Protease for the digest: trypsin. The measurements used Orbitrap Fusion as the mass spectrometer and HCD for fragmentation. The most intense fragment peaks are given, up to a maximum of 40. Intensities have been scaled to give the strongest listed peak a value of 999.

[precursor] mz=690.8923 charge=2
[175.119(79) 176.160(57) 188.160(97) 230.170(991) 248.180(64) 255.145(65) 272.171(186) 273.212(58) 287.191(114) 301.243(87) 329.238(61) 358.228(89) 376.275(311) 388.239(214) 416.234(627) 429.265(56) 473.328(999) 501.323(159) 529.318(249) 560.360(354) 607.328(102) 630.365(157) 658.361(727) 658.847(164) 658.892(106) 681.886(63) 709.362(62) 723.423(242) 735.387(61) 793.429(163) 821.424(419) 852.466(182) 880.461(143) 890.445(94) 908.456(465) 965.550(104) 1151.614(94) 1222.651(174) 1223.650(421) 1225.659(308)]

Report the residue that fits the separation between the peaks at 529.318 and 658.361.
The spacing comes out at 129.043. That corresponds to glutamate (E), residue mass 129.043.

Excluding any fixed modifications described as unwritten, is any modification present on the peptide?
Yes. Modification list: a TMT 6/10/11-plex tag on the N-terminus and a TMT 6/10/11-plex tag on K8.

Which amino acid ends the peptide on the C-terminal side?
Lysine (K)

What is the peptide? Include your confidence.
* (tmt)-GEIEYSPK(tmt), probability 99%

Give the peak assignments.
tag ion (230.170); b1 (287.191); y1 (376.275); a2 (388.239); b2 (416.234); y2 (473.328); a3 (501.323); b3 (529.318); y3 (560.360); a4 (630.365); b4 (658.361); p-18(2+) (681.886); y4 (723.423); a5 (793.429); b5 (821.424); y5 (852.466); a6 (880.461); b6-18 (890.445); b6 (908.456); y6 (965.550)